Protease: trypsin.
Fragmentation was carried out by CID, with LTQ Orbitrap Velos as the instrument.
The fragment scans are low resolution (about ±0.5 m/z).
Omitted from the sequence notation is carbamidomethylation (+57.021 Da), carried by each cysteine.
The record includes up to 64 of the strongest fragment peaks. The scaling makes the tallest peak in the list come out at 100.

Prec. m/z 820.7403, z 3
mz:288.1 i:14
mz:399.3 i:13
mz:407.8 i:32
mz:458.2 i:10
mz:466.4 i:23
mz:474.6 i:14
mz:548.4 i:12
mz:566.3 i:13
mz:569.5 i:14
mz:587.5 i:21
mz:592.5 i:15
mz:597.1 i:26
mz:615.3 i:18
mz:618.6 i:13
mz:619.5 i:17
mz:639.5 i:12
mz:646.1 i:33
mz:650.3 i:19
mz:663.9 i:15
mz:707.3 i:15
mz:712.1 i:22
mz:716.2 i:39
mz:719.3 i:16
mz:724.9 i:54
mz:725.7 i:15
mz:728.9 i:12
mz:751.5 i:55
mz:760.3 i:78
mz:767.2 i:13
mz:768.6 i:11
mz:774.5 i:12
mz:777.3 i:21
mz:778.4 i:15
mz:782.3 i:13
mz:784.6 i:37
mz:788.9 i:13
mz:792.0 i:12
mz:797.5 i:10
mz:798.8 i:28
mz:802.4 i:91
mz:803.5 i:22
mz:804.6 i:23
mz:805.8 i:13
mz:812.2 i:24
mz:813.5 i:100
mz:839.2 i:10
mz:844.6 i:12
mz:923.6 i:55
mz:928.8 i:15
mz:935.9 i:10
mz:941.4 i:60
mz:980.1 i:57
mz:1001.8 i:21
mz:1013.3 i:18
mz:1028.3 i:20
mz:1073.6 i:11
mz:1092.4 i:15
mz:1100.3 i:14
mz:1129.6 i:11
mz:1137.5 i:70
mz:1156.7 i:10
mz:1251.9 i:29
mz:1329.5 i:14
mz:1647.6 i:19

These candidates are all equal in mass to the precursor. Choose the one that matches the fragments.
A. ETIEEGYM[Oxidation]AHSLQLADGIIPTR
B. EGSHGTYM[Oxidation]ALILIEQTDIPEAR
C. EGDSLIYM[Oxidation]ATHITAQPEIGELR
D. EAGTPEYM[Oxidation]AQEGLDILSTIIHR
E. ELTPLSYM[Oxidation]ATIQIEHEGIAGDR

The answer is C. Count the b and y ions that match: 0 for A, 2 for B, 15 for C, 3 for D and 2 for E.

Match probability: 99%
What each peak is: [(288.1, "y2"), (587.5, "y5"), (716.2, "y6"), (813.5, "y7"), (941.4, "y8"), (768.6, "y14++"), (923.6, "y16++"), (980.1, "y17++"), (1137.5, "y20++"), (615.3, "b6"), (724.9, "b13++"), (1647.6, "b15"), (1329.5, "b12-H2O"), (751.5, "b14-H2O++"), (760.3, "b14++ or b7-H2O")]